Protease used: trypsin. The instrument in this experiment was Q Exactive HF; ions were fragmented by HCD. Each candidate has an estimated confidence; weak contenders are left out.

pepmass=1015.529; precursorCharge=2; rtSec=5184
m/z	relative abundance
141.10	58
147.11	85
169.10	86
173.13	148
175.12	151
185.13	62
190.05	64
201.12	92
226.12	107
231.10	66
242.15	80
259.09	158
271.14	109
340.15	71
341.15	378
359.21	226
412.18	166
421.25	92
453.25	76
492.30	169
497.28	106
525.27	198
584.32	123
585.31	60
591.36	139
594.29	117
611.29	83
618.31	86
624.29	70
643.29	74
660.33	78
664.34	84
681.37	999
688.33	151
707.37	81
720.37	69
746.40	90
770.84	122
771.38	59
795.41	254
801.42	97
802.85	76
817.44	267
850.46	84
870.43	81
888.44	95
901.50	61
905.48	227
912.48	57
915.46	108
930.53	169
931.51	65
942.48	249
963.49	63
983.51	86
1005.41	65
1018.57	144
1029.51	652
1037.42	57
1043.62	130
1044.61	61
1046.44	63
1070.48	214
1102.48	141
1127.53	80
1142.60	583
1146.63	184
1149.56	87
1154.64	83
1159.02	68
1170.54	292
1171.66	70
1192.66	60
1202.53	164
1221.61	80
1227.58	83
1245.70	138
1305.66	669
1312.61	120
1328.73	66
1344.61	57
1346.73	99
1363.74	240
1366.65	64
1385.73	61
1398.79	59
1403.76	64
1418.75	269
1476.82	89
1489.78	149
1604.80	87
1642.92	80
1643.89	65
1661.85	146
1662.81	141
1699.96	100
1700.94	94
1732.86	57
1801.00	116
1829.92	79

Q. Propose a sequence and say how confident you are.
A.
1. SLPAGDALYLSFNPPQPSR (confidence 99%)

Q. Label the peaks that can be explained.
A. 175.12 [y1], 359.21 [y3], 584.32 [y5], 681.37 [y6], 795.41 [y7], 942.48 [y8], 1029.51 [y9], 1142.60 [y10], 1305.66 [y11], 1418.75 [y12], 1489.78 [y13], 1604.80 [y14], 1661.85 [y15], 1732.86 [y16], 1829.92 [y17], 915.46 [y17(2+)], 201.12 [b2], 888.44 [b9], 664.34 [y6-NH3], 963.49 [y18-NH3(2+)], 594.29 [b7-H2O], 707.37 [b8-H2O], 870.43 [b9-H2O], 173.13 [a2], 141.10 [PA-CO internal], 169.10 [PA internal], 185.13 [AL internal], 226.12 [PQ internal], 341.15 [PAGD internal], 412.18 [PAGDA internal], 525.27 [PAGDAL internal]

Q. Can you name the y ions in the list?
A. y1, y3, y5, y6, y7, y8, y9, y10, y11, y12, y13, y14, y15, y16 and y17.

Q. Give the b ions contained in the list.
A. b2 and b9.

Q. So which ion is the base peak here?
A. Ion y6 is the peak at m/z 681.37: the last 6 residues (PPQPSR), charge 1+.